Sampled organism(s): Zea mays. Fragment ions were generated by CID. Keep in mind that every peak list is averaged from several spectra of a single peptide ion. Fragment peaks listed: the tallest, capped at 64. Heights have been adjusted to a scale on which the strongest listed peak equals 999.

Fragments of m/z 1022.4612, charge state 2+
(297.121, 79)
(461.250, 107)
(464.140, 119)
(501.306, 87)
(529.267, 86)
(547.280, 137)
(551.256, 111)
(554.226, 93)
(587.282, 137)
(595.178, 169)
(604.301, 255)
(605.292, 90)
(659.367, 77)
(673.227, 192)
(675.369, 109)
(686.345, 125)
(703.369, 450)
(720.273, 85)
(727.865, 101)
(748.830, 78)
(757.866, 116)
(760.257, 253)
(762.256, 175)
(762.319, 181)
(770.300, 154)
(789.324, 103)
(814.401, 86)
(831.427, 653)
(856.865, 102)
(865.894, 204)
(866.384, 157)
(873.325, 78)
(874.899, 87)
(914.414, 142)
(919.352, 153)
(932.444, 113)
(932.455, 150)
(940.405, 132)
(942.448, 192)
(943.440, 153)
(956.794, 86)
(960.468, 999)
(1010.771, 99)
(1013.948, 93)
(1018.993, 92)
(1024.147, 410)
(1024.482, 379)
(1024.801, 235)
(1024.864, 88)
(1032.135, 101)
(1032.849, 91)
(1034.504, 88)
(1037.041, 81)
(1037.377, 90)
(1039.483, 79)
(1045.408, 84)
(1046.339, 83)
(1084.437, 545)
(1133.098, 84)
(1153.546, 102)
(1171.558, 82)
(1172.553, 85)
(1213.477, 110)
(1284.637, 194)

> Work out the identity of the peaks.
297.121 = y2 +MF; 673.227 = y5 +C[Carbamidomethyl]SE; 760.257 = y6 +S; 873.325 = y7 +L; 1084.437 = y9 +PN; 1213.477 = y10 +E; 547.280 = b5; 604.301 = b6 +G; 703.369 = b7 +V; 831.427 = b8 +Q; 960.468 = b9 +E; 1171.558 = b11 +PN; 1284.637 = b12 +L; 529.267 = b5-H2O; 587.282 = b6-NH3; 686.345 = b7-NH3; 814.401 = b8-NH3; 942.448 = b9-H2O; 943.440 = b9-NH3; 1153.546 = b11-H2O; 675.369 = a7; 1013.948 = parent-NH3²⁺; 464.140 = internal SC[Carbamidomethyl]SE; 1172.553 = b11 isotope

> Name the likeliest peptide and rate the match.
VVNFSGVQEPNLSC[Carbamidomethyl]SEMF
Probability: 99%